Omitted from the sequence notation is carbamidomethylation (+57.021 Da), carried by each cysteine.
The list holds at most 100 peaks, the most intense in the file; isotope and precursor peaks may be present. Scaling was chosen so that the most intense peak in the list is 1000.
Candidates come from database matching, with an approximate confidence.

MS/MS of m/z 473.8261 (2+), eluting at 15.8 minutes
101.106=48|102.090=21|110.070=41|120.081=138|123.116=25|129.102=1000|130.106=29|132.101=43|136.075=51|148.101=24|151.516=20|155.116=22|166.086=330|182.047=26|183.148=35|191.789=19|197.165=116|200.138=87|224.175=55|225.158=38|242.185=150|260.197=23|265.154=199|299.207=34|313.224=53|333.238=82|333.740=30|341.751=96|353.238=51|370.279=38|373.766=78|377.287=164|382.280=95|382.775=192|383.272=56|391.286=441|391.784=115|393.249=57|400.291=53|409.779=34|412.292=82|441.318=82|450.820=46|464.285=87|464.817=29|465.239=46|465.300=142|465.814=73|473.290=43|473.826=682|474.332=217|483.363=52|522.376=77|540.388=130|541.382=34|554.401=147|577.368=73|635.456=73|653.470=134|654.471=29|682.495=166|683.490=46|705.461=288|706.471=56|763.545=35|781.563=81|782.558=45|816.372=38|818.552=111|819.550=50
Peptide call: KLKIAKVF
Posterior probability: 99%
Modified residues: none
Chemical formula: C47H83N11O9
Calculated mass: 945.6375 Da
Precursor error: +0.1 ppm
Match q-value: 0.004
Organism: Bos taurus
Observed mass: 945.638 Da
Identified fragments: 473.83 parent²⁺ | 391.29 b7²⁺ | 166.09 y1 | 705.46 y6 | 474.33 parent²⁺+i | 265.15 y2 | 382.78 b7-NH3²⁺ | 682.50 b6 | 242.19 b2 | 554.40 b5 | 120.08 Imm-F | 391.78 b7²⁺+i | 818.55 y7 | 341.75 b6²⁺ | 382.28 b7-H2O²⁺ | 200.14 int(AK) | 464.29 y4 | 441.32 int(KIAK) | 412.29 int(IAKV) | 333.24 b6-NH3²⁺ | 781.56 b7 | 577.37 y5 | 393.25 y3 | 706.47 y6+i | 224.18 b2-H2O | 313.22 int(KIA) | 483.36 b4 | 353.24 y6²⁺ | 819.55 y7+i | 101.11 a1 | 370.28 b3 | 225.16 b2-NH3 | 409.78 y7²⁺ | 299.21 int(AKV) | 333.74 b6-NH3²⁺+i | 464.82 parent-H2O²⁺

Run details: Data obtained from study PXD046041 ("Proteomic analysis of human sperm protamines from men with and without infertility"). Organism of origin: Homo sapiens. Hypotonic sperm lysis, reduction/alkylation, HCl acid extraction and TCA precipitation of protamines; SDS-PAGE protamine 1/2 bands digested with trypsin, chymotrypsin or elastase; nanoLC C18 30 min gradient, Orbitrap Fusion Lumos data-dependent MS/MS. Conditions of this sample: material: sperm; extract: acid-extracted protamines, gel bands of protamine 1 and 2. The proteins underwent chymotrypsin digestion. Source instrument: Orbitrap Fusion Lumos.